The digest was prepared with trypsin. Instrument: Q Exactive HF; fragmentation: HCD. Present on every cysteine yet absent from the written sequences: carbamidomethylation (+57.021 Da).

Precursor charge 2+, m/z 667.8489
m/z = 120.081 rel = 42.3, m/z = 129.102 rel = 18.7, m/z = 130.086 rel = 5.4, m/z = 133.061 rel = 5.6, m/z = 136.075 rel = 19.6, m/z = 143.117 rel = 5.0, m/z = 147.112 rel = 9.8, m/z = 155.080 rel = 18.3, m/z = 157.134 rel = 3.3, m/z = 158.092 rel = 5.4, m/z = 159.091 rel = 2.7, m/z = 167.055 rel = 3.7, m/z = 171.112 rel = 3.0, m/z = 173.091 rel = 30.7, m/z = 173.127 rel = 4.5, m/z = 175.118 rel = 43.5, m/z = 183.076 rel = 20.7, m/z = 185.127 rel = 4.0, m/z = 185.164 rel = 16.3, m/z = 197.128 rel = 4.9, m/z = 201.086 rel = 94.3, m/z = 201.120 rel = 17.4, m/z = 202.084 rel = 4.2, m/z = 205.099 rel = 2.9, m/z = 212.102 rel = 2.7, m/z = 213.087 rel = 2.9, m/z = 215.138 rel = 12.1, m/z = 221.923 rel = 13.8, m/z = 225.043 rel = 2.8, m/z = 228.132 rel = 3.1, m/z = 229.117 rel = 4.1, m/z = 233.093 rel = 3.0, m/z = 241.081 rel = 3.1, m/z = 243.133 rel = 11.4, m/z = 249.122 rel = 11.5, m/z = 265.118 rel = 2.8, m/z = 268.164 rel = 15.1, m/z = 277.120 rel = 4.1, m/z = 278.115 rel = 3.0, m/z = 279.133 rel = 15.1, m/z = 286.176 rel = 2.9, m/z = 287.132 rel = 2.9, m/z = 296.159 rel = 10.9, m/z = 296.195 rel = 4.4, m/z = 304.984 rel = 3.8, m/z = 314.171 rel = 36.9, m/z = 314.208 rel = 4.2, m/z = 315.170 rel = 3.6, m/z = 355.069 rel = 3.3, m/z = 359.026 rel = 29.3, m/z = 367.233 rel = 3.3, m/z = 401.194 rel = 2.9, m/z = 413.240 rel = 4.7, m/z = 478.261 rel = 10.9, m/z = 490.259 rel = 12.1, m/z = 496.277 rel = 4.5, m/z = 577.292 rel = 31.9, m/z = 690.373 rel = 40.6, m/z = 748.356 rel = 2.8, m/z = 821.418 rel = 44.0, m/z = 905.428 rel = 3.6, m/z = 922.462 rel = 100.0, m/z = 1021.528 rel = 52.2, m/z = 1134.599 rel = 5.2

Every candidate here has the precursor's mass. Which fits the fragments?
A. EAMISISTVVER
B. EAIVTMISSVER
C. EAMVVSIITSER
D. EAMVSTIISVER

Best fit: B

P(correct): 0.99
Peak annotations: 922.462 (y8); 201.086 (b2); 1021.528 (y9); 821.418 (y7); 175.118 (y1); 690.373 (y6); 314.171 (b3); 577.292 (y5); 173.091 (a2); 183.076 (b2-H2O); 490.259 (y4); 296.159 (b3-H2O); 158.092 (y1-NH3); 1134.599 (y10); 413.240 (b4); 496.277 (b5-H2O); 296.195 (int. IVT-H2O); 314.208 (int. IVT); 229.117 (int. VE); 185.127 (int. AI); 905.428 (y8-NH3); 157.134 (int. AI-CO); 233.093 (int. TM); 286.176 (a3); 205.099 (int. TM-CO); 287.132 (y2-NH3)